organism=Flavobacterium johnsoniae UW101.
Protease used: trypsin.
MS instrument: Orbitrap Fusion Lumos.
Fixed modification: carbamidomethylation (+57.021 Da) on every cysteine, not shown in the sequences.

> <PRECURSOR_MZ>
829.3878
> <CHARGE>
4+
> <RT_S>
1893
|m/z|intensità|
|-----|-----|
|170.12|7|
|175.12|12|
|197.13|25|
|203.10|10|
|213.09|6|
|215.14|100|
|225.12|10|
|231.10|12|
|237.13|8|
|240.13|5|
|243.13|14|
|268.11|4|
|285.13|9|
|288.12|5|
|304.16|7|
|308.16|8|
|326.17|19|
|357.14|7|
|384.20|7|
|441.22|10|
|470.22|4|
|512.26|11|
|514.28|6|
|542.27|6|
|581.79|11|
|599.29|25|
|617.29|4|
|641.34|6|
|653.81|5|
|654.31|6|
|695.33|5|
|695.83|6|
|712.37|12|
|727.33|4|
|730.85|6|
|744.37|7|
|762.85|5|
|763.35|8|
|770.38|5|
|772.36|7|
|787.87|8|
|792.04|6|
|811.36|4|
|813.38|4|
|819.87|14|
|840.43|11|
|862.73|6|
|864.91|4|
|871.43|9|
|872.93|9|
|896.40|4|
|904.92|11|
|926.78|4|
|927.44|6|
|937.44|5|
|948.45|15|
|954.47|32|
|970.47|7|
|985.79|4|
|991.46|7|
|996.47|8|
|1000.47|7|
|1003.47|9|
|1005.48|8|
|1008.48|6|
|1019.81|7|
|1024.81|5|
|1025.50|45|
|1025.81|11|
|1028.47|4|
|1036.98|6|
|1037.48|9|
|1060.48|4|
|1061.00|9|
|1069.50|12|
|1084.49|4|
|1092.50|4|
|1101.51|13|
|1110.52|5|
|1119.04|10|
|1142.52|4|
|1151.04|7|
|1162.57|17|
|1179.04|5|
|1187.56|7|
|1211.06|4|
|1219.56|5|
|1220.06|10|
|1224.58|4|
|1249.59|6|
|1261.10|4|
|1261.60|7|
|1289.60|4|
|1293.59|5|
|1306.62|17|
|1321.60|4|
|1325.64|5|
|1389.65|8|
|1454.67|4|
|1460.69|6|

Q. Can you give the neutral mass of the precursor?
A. Take the m/z, subtract 1.00728, multiply what remains by 4, and you get 3313.522 Da.

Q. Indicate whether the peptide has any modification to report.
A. Yes, record oxidation on M18.

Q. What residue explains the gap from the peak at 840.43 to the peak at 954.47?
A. The observed gap, 114.04, agrees with the residue mass of asparagine (N), 114.04.

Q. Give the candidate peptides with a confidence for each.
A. EITEGSIFHVETYGLNAM(+15.99)GSHANQLSAHER (confidence 0.99)

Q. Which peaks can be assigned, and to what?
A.
175.12  y1
203.10  internal TE-CO
213.09  internal TE-H2O
215.14  a2
225.12  b2-H2O
231.10  internal TE
237.13  internal HV
243.13  b2
285.13  internal FH
288.12  internal TEG
304.16  y2
326.17  b3-H2O
384.20  internal FHV
441.22  y3
512.26  y4
581.79  y10^2+
599.29  y5
653.81  y12^2+
654.31  y12^2+ isotope
695.33  y13-CH4SO^2+
695.83  y13-CH4SO^2+ isotope
712.37  y6
727.33  y13^2+
730.85  y14-CH4SO^2+
762.85  y14^2+
763.35  y14^2+ isotope
787.87  y15-CH4SO^2+
811.36  y15-NH3^2+
813.38  y22^3+
819.87  y15^2+
840.43  y7
872.93  y17-CH4SO^2+
896.40  y17-NH3^2+
904.92  y17^2+
937.44  y8-NH3
954.47  y8
996.47  b9-H2O
1008.48  y9-NH3
1024.81  y28^3+
1025.50  y9
1028.47  y19-NH3^2+
1036.98  y19^2+
1037.48  y19^2+ isotope
1069.50  y20-CH4SO^2+
1092.50  y20-H2O^2+
1101.51  y20^2+
1119.04  y21-CH4SO^2+
1142.52  y21-NH3^2+
1151.04  y21^2+
1162.57  y10
1187.56  y22-CH4SO^2+
1211.06  y22-NH3^2+
1219.56  y22^2+
1220.06  y22^2+ isotope
1224.58  b11-H2O
1249.59  y11
1289.60  y12-NH3
1306.62  y12
1325.64  b12-H2O
1389.65  y13-CH4SO
1460.69  y14-CH4SO

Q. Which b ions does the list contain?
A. b2.

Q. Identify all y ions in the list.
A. y1, y2, y3, y4, y5, y6, y7, y8, y9, y10, y11, y12, y13, y14, y15, y17, y19, y20, y21, y22 and y28.

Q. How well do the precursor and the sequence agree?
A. By calculation the m/z is 829.3928, which means an error of -6.1 ppm.